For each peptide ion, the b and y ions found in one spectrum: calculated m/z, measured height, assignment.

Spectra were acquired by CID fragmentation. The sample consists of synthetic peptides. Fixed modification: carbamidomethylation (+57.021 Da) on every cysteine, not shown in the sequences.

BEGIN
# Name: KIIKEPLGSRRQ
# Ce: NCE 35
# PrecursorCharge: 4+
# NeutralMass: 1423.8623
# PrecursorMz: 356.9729
m/z	Relative	Ion
407.238	100	y7^2
432.930	67	y11^3
271.828	62	y7^3
302.170	31	y5^2
395.235	26	y10^3
471.759	17	y8^2
306.708	13	b5^2
426.938	13	b11^3
535.807	13	y9^2
303.178	10	y2
483.365	7	b4
293.860	6	b8^3
483.803	5	b9^2
242.186	4	b2
358.712	2	y6^2
592.349	2	y10^2
612.408	2	b5
314.842	1	y8^3
END

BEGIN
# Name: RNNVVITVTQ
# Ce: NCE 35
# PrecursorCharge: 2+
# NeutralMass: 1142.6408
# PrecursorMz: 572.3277
m/z	Relative	Ion
896.531	100	b8
696.415	90	b6
448.240	78	y4
248.124	67	y2
997.579	63	b9
499.293	60	b9^2
583.331	31	b5
561.324	28	y5
797.463	24	b7
484.263	17	b4
660.393	13	y6
347.193	11	y3
399.235	3	b7^2
385.194	2	b3
END

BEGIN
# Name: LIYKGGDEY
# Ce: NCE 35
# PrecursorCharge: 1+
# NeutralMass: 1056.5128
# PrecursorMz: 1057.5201
m/z	Relative	Ion
831.352	100	y7
747.404	58	b7
876.446	50	b8
668.289	49	y6
632.377	18	b6
575.355	9	b5
390.239	7	b3
518.334	6	b4
944.436	4	y8
540.194	3	y5
END

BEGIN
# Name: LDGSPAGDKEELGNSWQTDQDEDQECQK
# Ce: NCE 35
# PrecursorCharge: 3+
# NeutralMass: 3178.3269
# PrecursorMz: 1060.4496
m/z	Relative	Ion
1395.533	100	y11
1404.089	89	y24^2
936.373	74	y7
984.387	62	y16^2
1294.485	53	y10
1000.945	46	b19^2
1212.574	35	b12
807.330	34	y6
1179.458	31	y9
1051.400	30	y8
892.908	29	b17^2
692.303	26	y5
855.339	26	y13^2
1244.523	25	b23^2
1099.490	24	b11
1122.488	21	b21^2
1320.044	21	y22^2
898.855	20	y14^2
1234.019	20	y20^2
762.299	18	y12^2
1040.929	18	y17^2
943.432	17	b18^2
1383.639	16	b14
1523.591	16	y12
564.245	15	y4
1373.073	14	b25^2
435.202	13	y3
828.879	13	b16^2
1470.671	13	b15
1476.115	12	y26^2
955.877	11	y15^2
713.310	10	b8
970.448	10	b10
1269.596	10	b13
1355.562	10	y23^2
1656.750	10	b16
735.839	9	b15^2
1291.533	9	y21^2
698.270	8	y11^2
1308.552	8	b24^2
841.405	7	b9
1105.451	7	y18^2
1187.009	7	b22^2
373.172	5	b4
1169.972	5	y19^2
1453.089	5	b26^2
1533.629	5	y27^2
541.262	4	b6
1517.118	4	b27^2
1709.671	4	y13
1784.809	3	b17
1796.703	3	y14
470.225	2	b5
598.283	2	b7
635.302	2	b13^2
647.746	2	y10^2
1447.604	2	y25^2
1885.856	1	b18
END

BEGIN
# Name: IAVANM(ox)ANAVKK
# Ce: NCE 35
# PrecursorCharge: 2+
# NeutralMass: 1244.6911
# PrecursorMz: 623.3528
m/z	Relative	Ion
531.292	100	y10^2
891.472	40	y8
962.509	40	y9
481.758	37	y9^2
566.811	35	y11^2
559.356	32	y5
971.498	23	b10
275.208	15	y2
550.300	14	b11^2
777.429	13	y7
1099.593	12	b11
284.197	11	b3
446.239	11	y8^2
1061.577	11	y10
630.393	8	y6
445.313	7	y4
872.429	6	b9
355.234	5	b4
374.276	5	y3
801.392	5	b8
185.128	4	b2
616.312	4	b6
469.277	3	b5
389.218	2	y7^2
687.349	2	b7
315.700	1	y6^2
END

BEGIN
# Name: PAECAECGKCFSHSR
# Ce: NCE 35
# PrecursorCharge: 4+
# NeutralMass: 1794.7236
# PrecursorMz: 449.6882
m/z	Relative	Ion
566.898	100	y14^3
569.748	76	y9^2
380.168	52	y9^3
500.204	48	y12^3
749.803	42	y12^2
489.732	39	y8^2
543.219	39	y13^3
669.788	32	y11^2
634.269	24	y10^2
399.210	21	y3
529.208	17	b5
582.218	14	b10^2
658.250	14	b6
169.097	12	b2
262.151	12	y2
458.170	12	b4
486.242	11	y4
397.174	9	y6^2
298.140	8	b3
200.109	6	y3^2
633.310	6	y5
793.341	6	y6
423.182	5	y10^3
512.201	5	b13^3
243.625	3	y4^2
326.824	3	y8^3
461.222	3	y7^2
175.119	2	y1
307.817	2	y7^3
541.211	2	b14^3
818.281	2	b7
END

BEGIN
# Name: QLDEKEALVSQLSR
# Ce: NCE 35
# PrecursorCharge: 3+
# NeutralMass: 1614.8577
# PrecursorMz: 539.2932
m/z	Relative	Ion
590.326	100	y5
689.394	45	y6
503.294	34	y4
375.235	32	y3
687.865	32	y12^2
262.151	24	y2
513.777	18	b9^2
295.666	16	y5^2
345.201	16	y6^2
677.864	16	b12^2
464.243	11	b8^2
557.293	8	b10^2
621.322	8	b11^2
927.478	8	b8
486.219	5	b4
630.351	5	y11^2
721.380	5	b13^2
743.357	5	b6
802.478	5	y7
401.743	3	y7^2
1026.547	3	b9
END

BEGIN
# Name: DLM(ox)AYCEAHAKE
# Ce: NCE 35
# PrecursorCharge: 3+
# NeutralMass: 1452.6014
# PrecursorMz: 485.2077
m/z	Relative	Ion
539.735	100	y9^2
613.252	72	y10^2
447.191	25	b4
504.216	22	y8^2
376.154	8	b3
422.685	8	y7^2
229.118	7	b2
347.193	1	y3
555.289	1	y5
610.254	1	b5
END

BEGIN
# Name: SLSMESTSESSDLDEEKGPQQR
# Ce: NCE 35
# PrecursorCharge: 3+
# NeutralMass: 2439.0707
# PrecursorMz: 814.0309
m/z	Relative	Ion
1120.485	100	y20^2
946.927	73	y17^2
1011.448	56	y18^2
852.887	32	y15^2
1076.969	31	y19^2
903.411	25	y16^2
701.334	11	y12^2
744.850	9	y13^2
736.318	5	b7
548.238	4	b5
585.310	4	y5
600.304	4	y10^2
288.155	3	b3
543.762	3	y9^2
657.818	3	y11^2
713.405	3	y6
486.249	2	y8^2
635.271	1	b6
842.448	1	y7
971.490	1	y8
1069.458	1	b20^2
1086.517	1	y9
1133.487	1	b21^2
END

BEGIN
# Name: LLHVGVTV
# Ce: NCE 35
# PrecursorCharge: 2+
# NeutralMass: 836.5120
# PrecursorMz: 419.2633
m/z	Relative	Ion
720.440	100	b7
619.393	88	b6
360.724	59	b7^2
611.351	58	y6
227.175	57	b2
219.134	55	y2
362.721	28	y7^2
364.234	14	b3
474.292	10	y5
463.303	9	b4
724.435	8	y7
375.224	7	y4
520.324	6	b5
306.179	5	y6^2
318.202	2	y3
310.200	1	b6^2
END

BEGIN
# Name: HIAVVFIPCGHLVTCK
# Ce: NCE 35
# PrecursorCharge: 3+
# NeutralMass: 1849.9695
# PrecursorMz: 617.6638
m/z	Relative	Ion
536.257	100	y9^2
800.921	80	y14^2
1071.507	65	y9
667.393	35	b6
780.477	31	b7
765.402	22	y13^2
592.799	18	y10^2
251.150	15	b2
520.324	14	b5
666.334	14	y11^2
715.868	14	y12^2
857.463	11	y15^2
408.191	10	y3
722.400	10	b13^2
421.256	8	b4
507.260	8	y4
852.939	7	b15^2
814.424	5	y7
260.666	4	b5^2
672.866	4	b12^2
757.403	4	y6
877.529	4	b8
974.455	4	y8
211.132	3	b4^2
379.205	3	y6^2
487.731	3	y8^2
254.133	2	y4^2
307.143	2	y2
310.675	2	y5^2
322.187	2	b3
407.716	2	y7^2
519.284	2	b9^2
772.924	2	b14^2
1094.582	2	b10
1184.591	2	y10
1331.660	2	y11
204.599	1	y3^2
334.200	1	b6^2
390.742	1	b7^2
439.268	1	b8^2
1037.560	1	b9
END